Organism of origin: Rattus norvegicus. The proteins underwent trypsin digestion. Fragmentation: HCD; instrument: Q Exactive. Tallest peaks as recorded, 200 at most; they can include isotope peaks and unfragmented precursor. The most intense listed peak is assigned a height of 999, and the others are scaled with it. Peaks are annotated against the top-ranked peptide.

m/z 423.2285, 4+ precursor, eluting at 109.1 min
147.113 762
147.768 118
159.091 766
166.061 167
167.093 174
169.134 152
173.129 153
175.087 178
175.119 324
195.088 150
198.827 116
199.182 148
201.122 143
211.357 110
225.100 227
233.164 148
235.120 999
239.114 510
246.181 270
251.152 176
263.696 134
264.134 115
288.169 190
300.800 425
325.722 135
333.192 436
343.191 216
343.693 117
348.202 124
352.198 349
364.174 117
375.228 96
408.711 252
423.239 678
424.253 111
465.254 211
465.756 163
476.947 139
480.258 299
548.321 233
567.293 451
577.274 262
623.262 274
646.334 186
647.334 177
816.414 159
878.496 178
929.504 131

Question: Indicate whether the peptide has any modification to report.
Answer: Negative.

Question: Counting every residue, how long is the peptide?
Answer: 14 amino acid residues.

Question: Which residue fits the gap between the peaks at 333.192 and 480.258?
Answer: A difference of 147.066 is observed; it matches phenylalanine (F), residue mass 147.068.

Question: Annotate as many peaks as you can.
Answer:
| m/z | ion |
|---|---|
| 147.113 | y1 +K |
| 333.192 | y2 +W |
| 480.258 | y3 +F |
| 567.293 | y4 +S |
| 239.114 | b2 +TH |
| 352.198 | b3 +L |
| 548.321 | b5 +PV |
| 343.191 | b6++ +H |
| 816.414 | b7 +M |
| 408.711 | b7++ |
| 929.504 | b8 +L |
| 465.254 | b8++ |
| 646.334 | y5-H2O |
| 251.152 | internal-HL |
| 348.202 | internal-HLP |
| 159.091 | Imm-W |
| 343.693 | b6++ isotope |
| 465.756 | b8++ isotope |

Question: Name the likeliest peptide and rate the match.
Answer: THLPVHMLPPSFWK (99%)

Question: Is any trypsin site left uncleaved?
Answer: It has none.

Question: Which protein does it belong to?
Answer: Sulfotransferase 1C1 (Sult1c1, P50237), residues 116 to 129; it is shared, with other genes numbering 1.

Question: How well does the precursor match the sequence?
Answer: The theoretical m/z is 423.2288, which gives an error of -0.7 ppm.